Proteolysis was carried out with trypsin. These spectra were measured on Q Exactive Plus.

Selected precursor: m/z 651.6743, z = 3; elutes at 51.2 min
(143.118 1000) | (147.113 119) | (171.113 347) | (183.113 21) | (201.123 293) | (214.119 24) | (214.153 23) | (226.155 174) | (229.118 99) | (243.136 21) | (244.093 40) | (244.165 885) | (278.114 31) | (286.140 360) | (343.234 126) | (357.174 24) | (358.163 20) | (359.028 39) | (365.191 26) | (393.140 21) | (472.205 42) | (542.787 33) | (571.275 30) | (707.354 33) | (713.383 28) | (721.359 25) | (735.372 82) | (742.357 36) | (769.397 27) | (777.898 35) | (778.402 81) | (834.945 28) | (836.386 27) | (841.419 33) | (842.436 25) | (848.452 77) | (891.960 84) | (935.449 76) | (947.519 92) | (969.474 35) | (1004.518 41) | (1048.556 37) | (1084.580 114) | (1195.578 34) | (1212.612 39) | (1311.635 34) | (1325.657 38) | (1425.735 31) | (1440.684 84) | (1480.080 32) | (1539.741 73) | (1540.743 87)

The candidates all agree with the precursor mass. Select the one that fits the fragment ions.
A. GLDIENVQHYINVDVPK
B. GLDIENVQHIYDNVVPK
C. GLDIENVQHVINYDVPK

C, i.e. GLDIENVQHVINYDVPK. Matched b and y ions by option: 12 for A, 12 for B and 14 for C.

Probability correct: 99%
Explained peaks: y1 (147.113); y2 (244.165); y3 (343.234); y6 (735.372); y7 (848.452); y8 (947.519); y9 (1084.580); y9++ (542.787); y12 (1425.735); y12++ (713.383); y13++ (777.898); y15++ (891.960); b2 (171.113); b3 (286.140); y2-H2O (226.155); a2 (143.118); LD-CO internal (201.123); NV internal (214.119); LD internal (229.118); IE internal (243.136); EN internal (244.093); NY internal (278.114); IEN internal (357.174); DIE internal (358.163); VQH internal (365.191); NYD internal (393.140); DIEN internal (472.205)